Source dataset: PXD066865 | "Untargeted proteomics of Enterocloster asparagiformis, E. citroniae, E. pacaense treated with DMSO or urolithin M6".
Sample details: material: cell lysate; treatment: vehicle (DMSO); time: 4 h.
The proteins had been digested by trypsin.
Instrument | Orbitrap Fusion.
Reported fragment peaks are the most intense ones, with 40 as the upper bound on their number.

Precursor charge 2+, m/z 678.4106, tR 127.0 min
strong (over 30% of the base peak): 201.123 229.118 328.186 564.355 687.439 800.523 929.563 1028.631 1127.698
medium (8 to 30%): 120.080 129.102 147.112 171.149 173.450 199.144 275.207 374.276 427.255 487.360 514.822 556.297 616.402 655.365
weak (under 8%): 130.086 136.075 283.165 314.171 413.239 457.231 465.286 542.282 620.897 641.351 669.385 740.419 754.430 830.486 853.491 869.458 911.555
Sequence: DIVVEIAELVKK [secure]
Modified residues: none; Monoisotopic mass: 1354.8072 Da; Precursor mass error: -0.4 ppm; Backbone bonds with an ion: 11 of 11; Species: Enterocloster hominis; Precursor neutral mass: 1354.807 Da
Explained peaks:
y(1)-H2O	129.102
y(1)-NH3	130.086
y(1)	147.112
int(VV-CO)	171.149
int(VV)	199.144
a(2)	201.123
b(2)	229.118
y(2)	275.207
int(EIA)	314.171
b(3)	328.186
y(3)	374.276
int(VEIA)	413.239
b(4)	427.255
y(8) 2+	465.286
y(4)	487.360
y(9) 2+	514.822
b(5)	556.297
y(10) 2+	564.355
y(5)	616.402
y(11) 2+	620.897
b(6)	669.385
y(6)	687.439
b(7)	740.419
y(7)	800.523
b(8)	869.458
y(8)-H2O	911.555
y(8)	929.563
y(9)	1028.631
y(10)	1127.698